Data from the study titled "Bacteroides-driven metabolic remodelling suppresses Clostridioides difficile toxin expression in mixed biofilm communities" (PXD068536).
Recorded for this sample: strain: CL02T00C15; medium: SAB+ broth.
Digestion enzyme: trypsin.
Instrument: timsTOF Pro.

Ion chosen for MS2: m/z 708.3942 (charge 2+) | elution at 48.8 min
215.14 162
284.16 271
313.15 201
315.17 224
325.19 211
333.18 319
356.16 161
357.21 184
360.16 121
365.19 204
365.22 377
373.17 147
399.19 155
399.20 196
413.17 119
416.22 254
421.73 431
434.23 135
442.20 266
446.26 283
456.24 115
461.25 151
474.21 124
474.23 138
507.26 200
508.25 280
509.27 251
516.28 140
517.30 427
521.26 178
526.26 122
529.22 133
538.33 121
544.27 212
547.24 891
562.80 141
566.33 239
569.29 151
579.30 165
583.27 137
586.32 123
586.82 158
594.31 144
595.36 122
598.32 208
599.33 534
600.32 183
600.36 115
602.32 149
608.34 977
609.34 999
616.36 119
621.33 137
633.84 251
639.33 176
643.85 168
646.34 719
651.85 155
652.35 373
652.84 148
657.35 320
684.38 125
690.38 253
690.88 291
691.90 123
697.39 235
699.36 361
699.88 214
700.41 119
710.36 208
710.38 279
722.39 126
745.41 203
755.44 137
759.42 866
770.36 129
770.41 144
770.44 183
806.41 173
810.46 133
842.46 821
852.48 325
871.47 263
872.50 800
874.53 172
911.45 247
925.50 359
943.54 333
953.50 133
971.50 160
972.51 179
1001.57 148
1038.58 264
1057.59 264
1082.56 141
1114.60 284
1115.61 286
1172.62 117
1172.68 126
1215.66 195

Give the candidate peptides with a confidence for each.
  ISTGGGALLEAIEGK [99%]

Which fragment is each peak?
284.16: b3-H2O; 315.17: y3-H2O; 333.18: y3; 416.22: b5; 446.26: y4; 516.28: a7; 517.30: y5; 526.26: b7-H2O; 544.27: b7; 599.33: y13-H2O++; 608.34: y13++; 646.34: y6; 651.85: y14++; 657.35: b8; 699.88: precursor-NH3++; 759.42: y7; 770.44: b9; 872.50: y8; 943.54: y9; 1057.59: y11; 1114.60: y12; 1115.61: y12 isotope; 1215.66: y13

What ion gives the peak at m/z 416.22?
It is b5 at m/z 416.22: the first 5 residues (ISTGG), charge 1+.

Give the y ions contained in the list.
y3, y4, y5, y6, y7, y8, y9, y11, y12, y13 and y14.

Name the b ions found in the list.
b5, b7, b8 and b9.